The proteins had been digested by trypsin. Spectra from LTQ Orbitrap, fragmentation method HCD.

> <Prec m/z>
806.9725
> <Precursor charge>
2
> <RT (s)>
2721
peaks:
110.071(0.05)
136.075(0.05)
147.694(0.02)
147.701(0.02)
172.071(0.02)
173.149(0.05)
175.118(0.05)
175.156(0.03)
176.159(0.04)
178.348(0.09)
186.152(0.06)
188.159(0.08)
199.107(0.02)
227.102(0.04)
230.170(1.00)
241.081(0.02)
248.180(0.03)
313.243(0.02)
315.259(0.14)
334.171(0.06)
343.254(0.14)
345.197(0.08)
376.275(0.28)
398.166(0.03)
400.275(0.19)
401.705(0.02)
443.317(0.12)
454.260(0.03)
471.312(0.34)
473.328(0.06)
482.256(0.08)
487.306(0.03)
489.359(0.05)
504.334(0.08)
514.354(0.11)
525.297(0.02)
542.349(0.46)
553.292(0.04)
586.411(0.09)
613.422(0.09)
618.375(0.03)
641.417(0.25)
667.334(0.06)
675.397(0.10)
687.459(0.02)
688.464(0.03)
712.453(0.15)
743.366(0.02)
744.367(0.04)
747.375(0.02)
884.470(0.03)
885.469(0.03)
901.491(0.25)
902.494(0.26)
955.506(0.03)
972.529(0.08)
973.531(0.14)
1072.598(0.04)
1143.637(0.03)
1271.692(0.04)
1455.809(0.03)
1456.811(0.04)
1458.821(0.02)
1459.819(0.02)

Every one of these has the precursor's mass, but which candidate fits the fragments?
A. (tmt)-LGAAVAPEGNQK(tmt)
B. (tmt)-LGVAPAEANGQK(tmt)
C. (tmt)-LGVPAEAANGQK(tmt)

A, sequence (tmt)-LGAAVAPEGNQK(tmt).

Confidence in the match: 99%
Interpreted peaks:
230.170 cleaved tag
542.349 b4
471.312 b3
376.275 y1
902.494 y6 iso1
901.491 y6
641.417 b5
400.275 b2
712.453 b6
343.254 b1
315.259 a1
443.317 a3
514.354 a4
675.397 y4
613.422 a5
972.529 y7
504.334 y2
227.102 internal PE
398.166 internal PEGN
618.375 y3
885.469 y6-NH3 iso1
884.470 y6-NH3
955.506 y7-NH3
487.306 y2-NH3
199.107 internal PE-CO
172.071 internal GN